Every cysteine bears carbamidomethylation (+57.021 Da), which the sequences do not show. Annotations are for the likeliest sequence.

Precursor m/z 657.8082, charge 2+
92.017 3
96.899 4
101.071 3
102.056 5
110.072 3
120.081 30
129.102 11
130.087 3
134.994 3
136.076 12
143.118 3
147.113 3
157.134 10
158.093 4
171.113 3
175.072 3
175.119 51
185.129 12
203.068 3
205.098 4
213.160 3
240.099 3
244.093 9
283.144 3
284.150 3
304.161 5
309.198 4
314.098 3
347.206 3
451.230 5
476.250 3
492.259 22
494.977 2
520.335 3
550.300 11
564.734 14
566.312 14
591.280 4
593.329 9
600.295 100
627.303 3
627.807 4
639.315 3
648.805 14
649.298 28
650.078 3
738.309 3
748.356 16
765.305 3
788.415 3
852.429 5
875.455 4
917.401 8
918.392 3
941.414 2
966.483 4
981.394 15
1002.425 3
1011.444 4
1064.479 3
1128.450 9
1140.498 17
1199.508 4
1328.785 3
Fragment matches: 175.12 y1, 304.16 y2, 451.23 y3, 550.30 y4, 492.26 y7^2, 600.30 y9^2, 203.07 b2, 1011.44 b8, 1140.50 b9, 158.09 y1-17, 852.43 y6-17, 966.48 y7-17, 314.10 b3-18, 175.07 a2, 648.81 parent-18^2, 649.30 parent-17^2, 244.09 int. EN, 566.31 int. YRVF, 102.06 immonium E, 120.08 immonium F, 136.08 immonium Y
Sequence: DSENYRVFER
Probability: 0.99
Competing matches: none found
Modifications: none
Calculated monoisotopic mass: 1313.6000 Da
Mass error: +1.4 ppm
Protein: Endoplasmic reticulum resident protein 44 (Erp44, Q9D1Q6)
Residues: 171-180
Protein's organism: Mus musculus
Order not shown by the fragments: N4-R6

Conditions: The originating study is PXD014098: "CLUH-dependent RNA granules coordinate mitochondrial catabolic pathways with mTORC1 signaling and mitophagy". Sample species: Mus musculus. The sample: material: primary hepatocytes; genotype: liver-specific Cluh knockout. Proteins were proteolysed with trypsin. Instrument = Q Exactive; fragmentation = HCD.